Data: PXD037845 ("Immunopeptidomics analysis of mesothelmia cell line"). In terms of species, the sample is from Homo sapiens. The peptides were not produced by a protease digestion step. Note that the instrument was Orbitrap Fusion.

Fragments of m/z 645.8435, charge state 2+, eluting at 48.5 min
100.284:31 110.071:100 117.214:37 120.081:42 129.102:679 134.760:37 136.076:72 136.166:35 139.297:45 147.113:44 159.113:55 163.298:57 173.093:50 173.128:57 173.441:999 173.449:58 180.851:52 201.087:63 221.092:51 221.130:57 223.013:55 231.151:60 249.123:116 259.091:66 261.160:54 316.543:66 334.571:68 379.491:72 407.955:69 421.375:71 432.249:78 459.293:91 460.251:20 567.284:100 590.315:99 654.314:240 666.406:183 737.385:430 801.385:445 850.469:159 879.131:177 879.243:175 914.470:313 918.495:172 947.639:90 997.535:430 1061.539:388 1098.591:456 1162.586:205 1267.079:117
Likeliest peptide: KTFLFSATM[Oxidation]TK (0.99)
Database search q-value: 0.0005
Measured neutral mass: 1289.672 Da
Order not fixed by the main ion series: A7-T10
Fragment ions:
- imm F, 120.081
- y_1-H2O, 129.102
- y_1, 147.113
- y_4-CH4SO, 432.249
- y_5, 567.284
- y_6-CH4SO, 590.315
- y_6, 654.314
- y_7-CH4SO, 737.385
- y_7, 801.385
- y_8-CH4SO, 850.469
- y_8, 914.470
- y_9-CH4SO, 997.535
- y_9, 1061.539
- y_10-CH4SO, 1098.591
- y_10, 1162.586